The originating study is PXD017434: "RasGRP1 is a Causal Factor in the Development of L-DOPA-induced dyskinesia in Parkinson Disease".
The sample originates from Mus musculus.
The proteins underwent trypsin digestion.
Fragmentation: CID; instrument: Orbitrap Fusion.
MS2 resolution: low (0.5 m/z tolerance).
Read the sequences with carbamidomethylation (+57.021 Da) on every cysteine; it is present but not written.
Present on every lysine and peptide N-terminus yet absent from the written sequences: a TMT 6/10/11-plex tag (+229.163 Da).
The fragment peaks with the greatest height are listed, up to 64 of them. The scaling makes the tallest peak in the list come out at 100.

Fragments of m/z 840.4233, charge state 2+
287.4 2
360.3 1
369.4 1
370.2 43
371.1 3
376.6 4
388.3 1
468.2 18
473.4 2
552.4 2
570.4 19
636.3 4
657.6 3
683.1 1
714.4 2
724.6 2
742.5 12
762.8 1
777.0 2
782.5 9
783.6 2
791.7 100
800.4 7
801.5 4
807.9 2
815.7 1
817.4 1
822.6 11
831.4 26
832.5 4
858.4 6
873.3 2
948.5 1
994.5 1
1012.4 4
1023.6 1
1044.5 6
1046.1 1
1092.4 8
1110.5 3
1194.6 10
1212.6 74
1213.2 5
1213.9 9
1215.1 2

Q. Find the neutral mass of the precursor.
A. In daltons, 1678.832, from (m/z − 1.00728) × 2.

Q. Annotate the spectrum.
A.
ion	m/z
y2+	473.4
y3+	570.4
y4+	657.6
y5+	714.4
y7+	858.4
y9+	1044.5
y11+	1212.6
b1+	287.4
b2+	468.2
b4+	636.3
b6+	822.6
b10+	1110.5
y11-H2O+	1194.6
b2-H3PO4+	370.2
b10-H3PO4+	1012.4
b10-H2O+	1092.4
precursor-H3PO4++	791.7
precursor-H2O++	831.4
b2-H3PO4+ isotope	371.1

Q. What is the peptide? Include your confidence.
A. GT[Phospho]PAGEGSGSPPK (prob. 99%)

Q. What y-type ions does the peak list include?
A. y2, y3, y4, y5, y7, y9 and y11.

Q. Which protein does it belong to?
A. Alpha-adducin (Add1, Q9QYC0), residues 357 to 369.

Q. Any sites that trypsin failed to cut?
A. Missed sites: 0.